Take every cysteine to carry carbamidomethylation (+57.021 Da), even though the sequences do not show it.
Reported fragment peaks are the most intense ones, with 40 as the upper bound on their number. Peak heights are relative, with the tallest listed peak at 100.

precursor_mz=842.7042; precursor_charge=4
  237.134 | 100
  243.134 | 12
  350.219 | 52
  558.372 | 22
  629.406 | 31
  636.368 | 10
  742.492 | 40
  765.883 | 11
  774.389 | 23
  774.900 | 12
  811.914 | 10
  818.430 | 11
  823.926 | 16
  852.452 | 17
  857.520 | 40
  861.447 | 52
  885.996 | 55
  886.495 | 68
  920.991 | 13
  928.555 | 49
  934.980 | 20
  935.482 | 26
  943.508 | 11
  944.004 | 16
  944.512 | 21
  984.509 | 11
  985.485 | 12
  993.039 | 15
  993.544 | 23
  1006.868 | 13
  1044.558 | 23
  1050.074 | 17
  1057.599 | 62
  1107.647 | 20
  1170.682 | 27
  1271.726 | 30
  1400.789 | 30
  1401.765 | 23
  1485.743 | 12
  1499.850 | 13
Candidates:
1) VHILTDGRDVLDGSSVGFVETLEADLAALRAK, 90%
Molecular formula: C147H243N41O49 | Calculated monoisotopic mass: 3366.7783 Da | Mass error: +2.8 ppm | Protein: Probable 2,3-bisphosphoglycerate-independent phosphoglycerate mutase 2 (PGM2, Q9M9K1) | Location: 164-195 | Protein's organism: Arabidopsis thaliana
Ion assignments: 237.134: b2+, 243.134: internal-LE, 350.219: b3+, 558.372: y5+, 629.406: y6+, 636.368: y12++, 742.492: y7+, 774.389: b15-H2O++, 823.926: b16-H2O++, 857.520: y8+, 861.447: b17++, 928.555: y9+, 934.980: b18++, 935.482: y27+++, 984.509: b19++, 1006.868: y29+++, 1044.558: y30+++, 1057.599: y10+, 1170.682: y11+, 1271.726: y12+, 1499.850: y14+

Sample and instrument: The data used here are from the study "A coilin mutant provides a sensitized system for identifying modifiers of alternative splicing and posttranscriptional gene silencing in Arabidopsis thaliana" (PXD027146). Organism of origin: Arabidopsis thaliana. Recorded for this sample: strain: Col-0; material: seedlings; time: 2 weeks old. Proteins were digested with trypsin. Fragment spectra were generated by HCD and measured on Q Exactive.